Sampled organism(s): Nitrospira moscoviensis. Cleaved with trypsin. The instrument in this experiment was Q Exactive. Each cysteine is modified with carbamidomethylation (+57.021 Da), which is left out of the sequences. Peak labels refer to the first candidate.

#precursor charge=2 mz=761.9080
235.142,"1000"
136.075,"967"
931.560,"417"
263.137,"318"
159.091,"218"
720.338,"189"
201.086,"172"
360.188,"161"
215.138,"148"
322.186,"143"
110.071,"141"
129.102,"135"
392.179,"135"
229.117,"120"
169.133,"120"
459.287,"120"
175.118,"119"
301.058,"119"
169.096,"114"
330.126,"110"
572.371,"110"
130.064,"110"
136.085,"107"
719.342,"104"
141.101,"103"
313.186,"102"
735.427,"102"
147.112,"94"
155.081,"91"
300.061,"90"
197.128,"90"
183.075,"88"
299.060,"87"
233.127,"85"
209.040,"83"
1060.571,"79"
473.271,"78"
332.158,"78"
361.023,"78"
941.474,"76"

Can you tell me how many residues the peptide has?
Length: 13 residues.

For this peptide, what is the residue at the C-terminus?
Lysine [K].

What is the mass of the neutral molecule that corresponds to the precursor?
From (m/z − 1.00728) × 2 we get 1521.801 Da.

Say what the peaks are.
ion	m/z
y(1) +K	147.11
y(4) +QAL	459.29
y(5) +L	572.37
y(6) +Y	735.43
y(8) +PV	931.56
b(2) +YV	263.14
b(3) +E	392.18
y(1)-H2O	129.10
a(2)	235.14
internal PV-CO	169.13
internal EA-H2O	183.08
internal PV	197.13
internal EA	201.09
internal VE	229.12
internal LQA	313.19
internal EAE	330.13
internal PVY	360.19
internal PVYL	473.27
Imm-Y	136.08

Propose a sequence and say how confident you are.
YVEAEPVYLQALK
Certainty: secure
Close rivals: none

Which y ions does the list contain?
y1, y4, y5, y6 and y8.